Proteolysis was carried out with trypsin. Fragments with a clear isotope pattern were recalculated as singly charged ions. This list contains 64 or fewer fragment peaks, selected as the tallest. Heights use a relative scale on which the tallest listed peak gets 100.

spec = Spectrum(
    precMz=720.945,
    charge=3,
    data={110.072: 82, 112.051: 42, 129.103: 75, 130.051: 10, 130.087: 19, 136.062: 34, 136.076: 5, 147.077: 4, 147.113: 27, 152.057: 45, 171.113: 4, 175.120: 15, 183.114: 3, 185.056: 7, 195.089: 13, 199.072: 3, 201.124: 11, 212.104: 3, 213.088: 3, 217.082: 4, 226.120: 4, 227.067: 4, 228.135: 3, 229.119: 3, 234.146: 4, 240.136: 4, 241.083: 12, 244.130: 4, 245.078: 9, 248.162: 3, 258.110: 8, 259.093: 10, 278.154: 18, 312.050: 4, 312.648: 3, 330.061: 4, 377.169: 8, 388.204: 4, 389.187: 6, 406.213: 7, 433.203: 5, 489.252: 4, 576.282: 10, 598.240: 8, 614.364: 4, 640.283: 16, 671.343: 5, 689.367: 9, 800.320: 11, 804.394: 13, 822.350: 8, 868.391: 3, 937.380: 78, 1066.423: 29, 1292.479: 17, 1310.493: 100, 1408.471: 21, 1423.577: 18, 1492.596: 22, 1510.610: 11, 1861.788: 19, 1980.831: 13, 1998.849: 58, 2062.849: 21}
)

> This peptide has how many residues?
Number of residues: 18.

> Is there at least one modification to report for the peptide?
Yes, record phosphorylation on S8 and oxidation on M15.

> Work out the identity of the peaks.
m/z 147.113: y1 +K
m/z 278.154: y2 +M
m/z 406.213: y3 +Q
m/z 640.283: y5 +SM[Oxidation]
m/z 868.391: y7 +DL
m/z 195.089: b2 +HG
m/z 312.648: b6^2
m/z 377.169: b7^2 +E
m/z 1408.471: b12
m/z 129.103: y1-18
m/z 130.087: y1-17
m/z 388.204: y3-18
m/z 389.187: y3-17
m/z 489.252: y4-64
m/z 576.282: y5-64
m/z 689.367: y6-64
m/z 804.394: y7-64
m/z 822.350: b8-98
m/z 937.380: b9-98
m/z 1066.423: b10-98
m/z 598.240: b11-98^2
m/z 1310.493: b12-98
m/z 1423.577: b13-98
m/z 1510.610: b14-98
m/z 183.114: internal-LS-18
m/z 201.124: internal-LS
m/z 217.082: internal-DE-28
m/z 227.067: internal-DE-18
m/z 229.119: internal-DL
m/z 241.083: internal-EE-18
m/z 245.078: internal-DE
m/z 259.093: internal-EE
m/z 110.072: imm. H

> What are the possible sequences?
HGSRGEES[Phospho]DEEDLSM[Oxidation]QMK
Confidence in the match: confident
Also possible: n/a

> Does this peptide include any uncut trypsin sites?
Yes; the enzyme missed 1, after R4.

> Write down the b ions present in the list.
b2, b6, b7 and b12.